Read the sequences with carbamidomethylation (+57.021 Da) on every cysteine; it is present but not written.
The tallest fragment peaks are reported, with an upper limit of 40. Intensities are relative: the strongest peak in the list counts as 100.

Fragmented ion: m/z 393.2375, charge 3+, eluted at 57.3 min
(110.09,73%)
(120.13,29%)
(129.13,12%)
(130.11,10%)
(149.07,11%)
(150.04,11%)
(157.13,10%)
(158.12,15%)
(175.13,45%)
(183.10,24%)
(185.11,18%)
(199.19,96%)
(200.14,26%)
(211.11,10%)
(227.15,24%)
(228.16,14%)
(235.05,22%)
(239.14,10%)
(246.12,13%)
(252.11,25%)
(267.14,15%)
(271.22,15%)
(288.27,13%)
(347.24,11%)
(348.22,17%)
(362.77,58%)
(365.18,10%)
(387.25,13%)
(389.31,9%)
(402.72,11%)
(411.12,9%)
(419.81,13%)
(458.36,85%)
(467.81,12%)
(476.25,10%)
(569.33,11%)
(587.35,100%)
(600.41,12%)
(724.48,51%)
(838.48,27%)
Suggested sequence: LLLNHEAVLR
Confidence: secure
Elemental formula: C53H92N16O14
Error: -6.1 ppm
Source protein: LOV domain-containing protein (AB1Y20_009768, A0AB34K2J2)
Protein's organism: Prymnesium parvum
Observed mass: 1176.691 Da
Residues whose order the peaks leave open: none
Fragment matches:
- 110.09: imm H
- 157.13: y1-H2O
- 158.12: y1-NH3
- 175.13: y1
- 199.19: a2
- 227.15: b2
- 271.22: y2-NH3
- 288.27: y2
- 362.77: y6^2
- 387.25: y3
- 419.81: y7^2
- 458.36: y4
- 476.25: y8^2
- 569.33: y5-H2O
- 587.35: y5
- 724.48: y6
- 838.48: y7

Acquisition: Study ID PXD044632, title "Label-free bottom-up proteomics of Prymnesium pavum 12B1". Sample origin: Prymnesium parvum. Conditions of this sample: strain: 12B1; material: lyophilized cell pellet; extract: tryptic peptides (urea/SDS lysate). The digesting enzyme was trypsin. The peptide ions were fragmented by HCD; the mass spectrometer was Orbitrap Fusion. Fragments were measured at unit resolution, so match them within 0.5 m/z.